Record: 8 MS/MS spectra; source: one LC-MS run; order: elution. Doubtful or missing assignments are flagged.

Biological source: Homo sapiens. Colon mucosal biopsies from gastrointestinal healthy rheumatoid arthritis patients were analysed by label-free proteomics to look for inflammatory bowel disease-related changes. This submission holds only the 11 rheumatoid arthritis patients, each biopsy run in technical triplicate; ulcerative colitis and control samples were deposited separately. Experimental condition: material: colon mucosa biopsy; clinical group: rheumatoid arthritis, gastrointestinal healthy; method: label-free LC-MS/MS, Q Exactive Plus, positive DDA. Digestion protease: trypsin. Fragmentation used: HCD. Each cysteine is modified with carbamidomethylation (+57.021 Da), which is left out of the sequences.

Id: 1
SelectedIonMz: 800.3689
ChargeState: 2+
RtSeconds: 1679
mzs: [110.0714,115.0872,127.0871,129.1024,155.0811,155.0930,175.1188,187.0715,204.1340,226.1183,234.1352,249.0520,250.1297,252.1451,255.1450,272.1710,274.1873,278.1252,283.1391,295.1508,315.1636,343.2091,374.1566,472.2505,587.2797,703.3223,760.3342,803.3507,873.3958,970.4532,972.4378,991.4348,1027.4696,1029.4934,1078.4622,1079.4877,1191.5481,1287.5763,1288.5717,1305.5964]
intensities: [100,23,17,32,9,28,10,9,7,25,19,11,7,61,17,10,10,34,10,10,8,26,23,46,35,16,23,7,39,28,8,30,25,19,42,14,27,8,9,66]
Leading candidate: HR(cit)NLSSTTDDEAPR
Conf.: 0.65
Runners-up: HRNLSSTTDDEAPR picked at isotope +1 0.30
Protein's organism: Homo sapiens
Peaks accounted for, taking the likeliest candidate: 110.0714 is imm(H), 175.1188 is y1, 255.1450 is y2-NH3, 272.1710 is y2, 278.1252 is b2-NH3, 295.1508 is b2, 315.1636 is internal-NLS, 343.2091 is y3, 472.2505 is y4, 587.2797 is y5, 803.3507 is y7, 991.4348 is y9, 1078.4622 is y10, 1191.5481 is y11, 1287.5763 is y12-H2O, 1288.5717 is y12-NH3, 1305.5964 is y12

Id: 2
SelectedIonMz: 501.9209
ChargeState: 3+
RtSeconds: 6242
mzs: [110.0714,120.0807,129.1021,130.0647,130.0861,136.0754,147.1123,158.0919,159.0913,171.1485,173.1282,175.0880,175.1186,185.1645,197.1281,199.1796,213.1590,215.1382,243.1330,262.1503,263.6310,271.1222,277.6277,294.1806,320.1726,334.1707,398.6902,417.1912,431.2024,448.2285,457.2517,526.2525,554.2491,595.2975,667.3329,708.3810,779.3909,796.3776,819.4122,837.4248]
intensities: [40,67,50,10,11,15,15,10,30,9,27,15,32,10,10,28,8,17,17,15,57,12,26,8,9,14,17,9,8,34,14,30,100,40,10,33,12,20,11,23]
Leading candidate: MREHLELFWSR
Conf.: 0.90
Mass error: -2.9 ppm
Stretches of unproven order: M1-E3
Peaks accounted for: 110.0714 is imm(H), 120.0807 is imm(F), 158.0919 is y1-NH3, 159.0913 is imm(W), 175.1186 is y1, 215.1382 is internal-LE-CO, 243.1330 is internal-LE, 262.1503 is y2, 271.1222 is b2-NH3, 277.6277 is b4 2+, 334.1707 is b5 2+, 398.6902 is b6 2+, 417.1912 is b3, 431.2024 is y3-NH3, 448.2285 is y3, 526.2525 is a4, 554.2491 is b4, 595.2975 is y4, 667.3329 is b5, 708.3810 is y5, 796.3776 is b6, 819.4122 is y6-H2O, 837.4248 is y6

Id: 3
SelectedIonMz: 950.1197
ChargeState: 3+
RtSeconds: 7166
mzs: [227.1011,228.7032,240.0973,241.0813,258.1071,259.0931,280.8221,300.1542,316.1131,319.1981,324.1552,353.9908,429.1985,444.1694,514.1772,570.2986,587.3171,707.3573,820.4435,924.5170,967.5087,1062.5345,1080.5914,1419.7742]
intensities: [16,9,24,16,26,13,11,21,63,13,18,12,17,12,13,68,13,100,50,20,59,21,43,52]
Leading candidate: IGEEQSAEDAEDGPPELLFIHGGHTAK picked at isotope +1
Conf.: 0.90
Protein's organism: Homo sapiens
Stretches of unproven order: I1-E3, Q5-P14, P15-L17, G22-H24, T25-K27
Peaks accounted for: 227.1011 is internal-PE, 240.0973 is internal-EQ-H2O, 241.0813 is internal-EE-H2O, 258.1071 is internal-EQ, 259.0931 is internal-EE, 300.1542 is b3, 316.1131 is internal-GEE, 319.1981 is y3, 324.1552 is internal-PPE, 429.1985 is b4, 444.1694 is internal-GEEQ, 570.2986 is y6, 707.3573 is y7, 820.4435 is y8, 967.5087 is y9, 1080.5914 is y10, 1419.7742 is y13

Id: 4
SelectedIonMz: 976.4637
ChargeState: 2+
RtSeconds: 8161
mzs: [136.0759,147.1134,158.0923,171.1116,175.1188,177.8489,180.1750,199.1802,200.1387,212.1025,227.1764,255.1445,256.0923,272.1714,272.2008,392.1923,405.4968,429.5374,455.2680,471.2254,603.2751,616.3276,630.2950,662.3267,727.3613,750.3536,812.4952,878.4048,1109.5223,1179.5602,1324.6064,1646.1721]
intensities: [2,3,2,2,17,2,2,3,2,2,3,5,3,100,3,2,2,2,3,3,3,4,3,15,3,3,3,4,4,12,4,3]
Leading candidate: IGTDGTQVAMVQFTDDPR picked at isotope +1
Conf.: 0.90
Protein's organism: Homo sapiens
Stretches of unproven order: I1-G2, T3-V8, A9-V11, T14-D16
Peaks accounted for: 158.0923 is y1-NH3, 171.1116 is b2, 175.1188 is y1, 255.1445 is y2-NH3, 272.1714 is y2, 603.2751 is y5, 750.3536 is y6, 878.4048 is y7, 1179.5602 is y10

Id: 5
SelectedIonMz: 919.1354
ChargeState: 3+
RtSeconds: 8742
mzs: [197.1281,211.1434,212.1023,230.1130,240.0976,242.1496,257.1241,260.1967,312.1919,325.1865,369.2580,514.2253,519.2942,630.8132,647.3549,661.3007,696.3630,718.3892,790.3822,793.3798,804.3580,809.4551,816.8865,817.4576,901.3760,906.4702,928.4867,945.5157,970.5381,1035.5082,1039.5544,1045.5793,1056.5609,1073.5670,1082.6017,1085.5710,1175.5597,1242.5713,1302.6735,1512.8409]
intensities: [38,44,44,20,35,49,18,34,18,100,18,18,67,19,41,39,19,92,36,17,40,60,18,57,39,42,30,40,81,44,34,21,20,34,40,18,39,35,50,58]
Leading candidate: NPSTNFQEPVQPLTQQQVAQMQLK picked at isotope +1
Conf.: 0.90
Protein's organism: Homo sapiens
Stretches of unproven order: N1-P2, S3-N5, Q7-Q11, P12-L13, T14-Q15, M21-Q22, L23-K24
Peaks accounted for: 197.1281 is internal-PV, 211.1434 is internal-PL, 212.1023 is b2, 230.1130 is internal-TQ, 242.1496 is internal-QL, 257.1241 is internal-QQ, 260.1967 is y2, 312.1919 is internal-PLT, 325.1865 is internal-PVQ, 514.2253 is b5, 519.2942 is y4, 647.3549 is y5, 661.3007 is b6, 696.3630 is internal-PLTQQQ, 718.3892 is y6, 817.4576 is y7, 901.3760 is b8-NH3, 928.4867 is y8-NH3, 945.5157 is y8, 1056.5609 is y9-NH3, 1073.5670 is y9, 1242.5713 is b11, 1302.6735 is y11

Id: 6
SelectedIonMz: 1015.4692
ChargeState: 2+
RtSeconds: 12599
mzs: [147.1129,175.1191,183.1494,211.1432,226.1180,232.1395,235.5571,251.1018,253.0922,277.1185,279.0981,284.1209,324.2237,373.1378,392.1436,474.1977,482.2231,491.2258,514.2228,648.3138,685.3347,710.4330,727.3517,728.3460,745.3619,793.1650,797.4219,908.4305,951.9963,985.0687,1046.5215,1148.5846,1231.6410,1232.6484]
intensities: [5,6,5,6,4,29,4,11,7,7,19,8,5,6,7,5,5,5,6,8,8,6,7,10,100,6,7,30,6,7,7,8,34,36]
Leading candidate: DYFEDQPLLYPPGFDGR picked at isotope +1
Conf.: 0.90
Protein's organism: Homo sapiens
Stretches of unproven order: D1-Y2, F3-Q6, P7-L9, P12-D15
Peaks accounted for: 175.1191 is y1, 183.1494 is internal-PL-CO, 211.1432 is internal-PL, 226.1180 is internal-QP, 232.1395 is y2, 251.1018 is a2, 277.1185 is internal-FE, 279.0981 is b2, 373.1378 is internal-EDQ, 392.1436 is internal-FED, 474.1977 is internal-PGFDG, 648.3138 is y6, 727.3517 is y7-H2O, 728.3460 is y7-NH3, 745.3619 is y7, 908.4305 is y8, 1231.6410 is y11, 1232.6484 is y11 isotope

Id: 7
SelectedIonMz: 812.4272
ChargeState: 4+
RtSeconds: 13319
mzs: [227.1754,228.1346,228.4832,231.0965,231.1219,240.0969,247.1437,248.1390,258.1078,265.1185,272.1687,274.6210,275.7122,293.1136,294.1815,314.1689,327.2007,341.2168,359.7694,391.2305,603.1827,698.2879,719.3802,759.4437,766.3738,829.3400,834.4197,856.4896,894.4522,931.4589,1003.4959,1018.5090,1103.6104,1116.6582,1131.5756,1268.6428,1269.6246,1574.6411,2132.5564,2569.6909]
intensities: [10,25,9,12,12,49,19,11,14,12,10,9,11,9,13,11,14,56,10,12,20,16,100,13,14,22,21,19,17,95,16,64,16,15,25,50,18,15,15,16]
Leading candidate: LAEQFVLLNLVYETTDKHLSPDGQYVPR picked at isotope +1
Conf.: 0.90
Protein's organism: Homo sapiens
Stretches of unproven order: L1-E3, Q4-V11, Y12-K17, G23-V26, P27-R28
Peaks accounted for: 227.1754 is internal-LL, 228.1346 is internal-LN, 231.0965 is internal-ET, 240.0969 is internal-EQ-H2O, 247.1437 is internal-FV, 258.1078 is internal-EQ, 265.1185 is internal-YE-CO, 272.1687 is y2, 293.1136 is internal-YE, 314.1689 is b3, 327.2007 is internal-NLV, 341.2168 is internal-LLN, 719.3802 is y6, 834.4197 is y7, 931.4589 is y8, 1003.4959 is y17 2+, 1018.5090 is y9, 1131.5756 is y10, 1268.6428 is y11

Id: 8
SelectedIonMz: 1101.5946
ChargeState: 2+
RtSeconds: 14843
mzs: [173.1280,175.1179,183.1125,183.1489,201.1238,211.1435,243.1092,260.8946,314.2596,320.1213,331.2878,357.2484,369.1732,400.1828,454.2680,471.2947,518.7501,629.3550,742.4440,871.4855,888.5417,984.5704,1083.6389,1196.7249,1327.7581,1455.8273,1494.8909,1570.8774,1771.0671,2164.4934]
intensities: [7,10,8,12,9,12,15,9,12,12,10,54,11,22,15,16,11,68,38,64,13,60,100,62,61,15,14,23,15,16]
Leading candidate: VTFN(deam)GLNQMIVIELGTNPLK
Conf.: 0.85
Runners-up: VTFNGLN(deam)QMIVIELGTNPLK 0.15
Localization is not certain.
Mass error: -0.9 ppm
Protein's organism: Homo sapiens
Stretches of unproven order: V1-T2, F3-N7, G15-T16, P18-K20
Peaks accounted for, taking the likeliest candidate: 173.1280 is a2, 183.1125 is b2-H2O, 183.1489 is internal-PL-CO, 201.1238 is b2, 211.1435 is internal-PL, 243.1092 is internal-NQ, 320.1213 is internal-FN(deam)G, 357.2484 is y3, 400.1828 is internal-N(deam)GLN, 454.2680 is y4-NH3, 471.2947 is y4, 629.3550 is y6, 742.4440 is y7, 871.4855 is y8, 984.5704 is y9, 1083.6389 is y10, 1196.7249 is y11, 1327.7581 is y12, 1455.8273 is y13